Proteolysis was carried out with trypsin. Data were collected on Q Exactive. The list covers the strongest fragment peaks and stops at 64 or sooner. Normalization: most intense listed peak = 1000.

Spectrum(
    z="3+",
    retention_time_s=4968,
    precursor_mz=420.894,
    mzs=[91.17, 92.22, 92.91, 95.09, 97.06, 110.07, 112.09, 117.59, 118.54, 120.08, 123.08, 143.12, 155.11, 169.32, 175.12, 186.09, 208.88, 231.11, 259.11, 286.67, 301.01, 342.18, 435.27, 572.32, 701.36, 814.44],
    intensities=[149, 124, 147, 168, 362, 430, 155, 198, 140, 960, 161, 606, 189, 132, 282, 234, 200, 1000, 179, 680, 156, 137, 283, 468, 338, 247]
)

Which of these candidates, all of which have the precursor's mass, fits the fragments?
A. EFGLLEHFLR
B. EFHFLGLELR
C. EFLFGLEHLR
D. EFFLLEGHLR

Choice A, EFGLLEHFLR.

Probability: 99%
Fragment ions:
- immonium H, 110.07
- immonium R-NH3, 112.09
- immonium F, 120.08
- y(1)+, 175.12
- b(2)-H2O+, 259.11
- y(4)++, 286.67
- y(5)-H2O++, 342.18
- y(3)+, 435.27
- y(4)+, 572.32
- y(5)+, 701.36
- y(6)+, 814.44